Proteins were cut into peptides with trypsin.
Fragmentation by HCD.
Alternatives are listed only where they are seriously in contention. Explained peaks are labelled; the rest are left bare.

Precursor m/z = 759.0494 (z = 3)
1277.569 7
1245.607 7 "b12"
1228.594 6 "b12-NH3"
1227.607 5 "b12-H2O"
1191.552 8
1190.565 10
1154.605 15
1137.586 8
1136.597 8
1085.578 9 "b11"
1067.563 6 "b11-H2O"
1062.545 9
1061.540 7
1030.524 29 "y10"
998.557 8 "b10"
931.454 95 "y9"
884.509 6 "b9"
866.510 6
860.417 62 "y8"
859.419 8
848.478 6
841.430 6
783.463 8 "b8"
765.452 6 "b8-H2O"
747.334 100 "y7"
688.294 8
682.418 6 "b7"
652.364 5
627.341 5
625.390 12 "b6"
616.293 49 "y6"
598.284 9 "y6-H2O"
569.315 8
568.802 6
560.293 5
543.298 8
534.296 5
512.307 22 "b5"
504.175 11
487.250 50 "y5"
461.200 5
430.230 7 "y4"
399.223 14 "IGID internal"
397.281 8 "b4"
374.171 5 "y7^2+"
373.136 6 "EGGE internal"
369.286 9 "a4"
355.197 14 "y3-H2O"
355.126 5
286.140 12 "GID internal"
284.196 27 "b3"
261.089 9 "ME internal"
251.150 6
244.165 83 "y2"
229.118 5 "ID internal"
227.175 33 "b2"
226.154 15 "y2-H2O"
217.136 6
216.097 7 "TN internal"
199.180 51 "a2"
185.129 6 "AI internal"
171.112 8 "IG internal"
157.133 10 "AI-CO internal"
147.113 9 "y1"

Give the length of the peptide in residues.
It has 22 residues.

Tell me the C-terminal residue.
Lysine, symbol K.

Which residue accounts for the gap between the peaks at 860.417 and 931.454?
A gap of 71.037 fits alanine (A), residue mass 71.037.

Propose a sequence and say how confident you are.
IIGIDLGTTNSC[+57.0215]VAIMEGGEPK (99%)